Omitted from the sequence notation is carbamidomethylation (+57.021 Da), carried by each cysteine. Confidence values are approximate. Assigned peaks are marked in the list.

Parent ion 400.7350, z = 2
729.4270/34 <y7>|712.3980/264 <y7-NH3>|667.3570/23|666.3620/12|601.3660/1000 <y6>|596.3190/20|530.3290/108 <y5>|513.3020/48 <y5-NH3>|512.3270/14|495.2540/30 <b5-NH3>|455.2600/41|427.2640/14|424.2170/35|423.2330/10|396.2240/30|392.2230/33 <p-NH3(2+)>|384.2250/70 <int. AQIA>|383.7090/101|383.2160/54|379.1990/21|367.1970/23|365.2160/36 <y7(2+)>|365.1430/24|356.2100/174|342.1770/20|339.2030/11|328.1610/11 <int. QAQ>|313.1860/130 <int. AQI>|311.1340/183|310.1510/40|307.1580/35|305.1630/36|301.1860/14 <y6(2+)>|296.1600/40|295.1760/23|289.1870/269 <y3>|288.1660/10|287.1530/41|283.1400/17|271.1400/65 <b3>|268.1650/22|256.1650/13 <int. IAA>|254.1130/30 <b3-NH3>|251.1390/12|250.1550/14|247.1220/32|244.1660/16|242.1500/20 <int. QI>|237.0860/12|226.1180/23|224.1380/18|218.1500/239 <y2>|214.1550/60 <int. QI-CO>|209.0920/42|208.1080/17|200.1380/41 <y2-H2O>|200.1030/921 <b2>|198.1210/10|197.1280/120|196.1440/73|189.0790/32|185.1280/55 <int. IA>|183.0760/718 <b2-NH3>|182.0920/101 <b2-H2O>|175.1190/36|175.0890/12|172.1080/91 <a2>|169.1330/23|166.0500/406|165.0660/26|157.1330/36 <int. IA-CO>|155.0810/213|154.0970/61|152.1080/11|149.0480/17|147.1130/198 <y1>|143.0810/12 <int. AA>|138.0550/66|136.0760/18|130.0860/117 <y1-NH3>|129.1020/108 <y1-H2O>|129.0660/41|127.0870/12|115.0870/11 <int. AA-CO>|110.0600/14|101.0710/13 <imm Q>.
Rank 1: AQAQIAAK
Match confidence: 0.98
Alternative assignments: n/a
PTMs: none; Molecular formula: C34H61N11O11; Precursor mass error: +0.3 ppm; Matched intensity: 67%; Bond coverage: 6 of 7; From protein: Malate dehydrogenase (MGAL_10B049307, Q3S892); Location: 163-170; Taxon: Mytilus galloprovincialis; Precursor neutral mass: 799.455 Da; Residues the ladder does not order: Q4-I5

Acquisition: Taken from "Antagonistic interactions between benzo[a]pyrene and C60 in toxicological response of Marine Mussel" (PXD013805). Biological source: Mytilus galloprovincialis. Conditions of this sample: material: digestive gland. The digesting enzyme was trypsin. The instrument was LTQ Orbitrap Velos.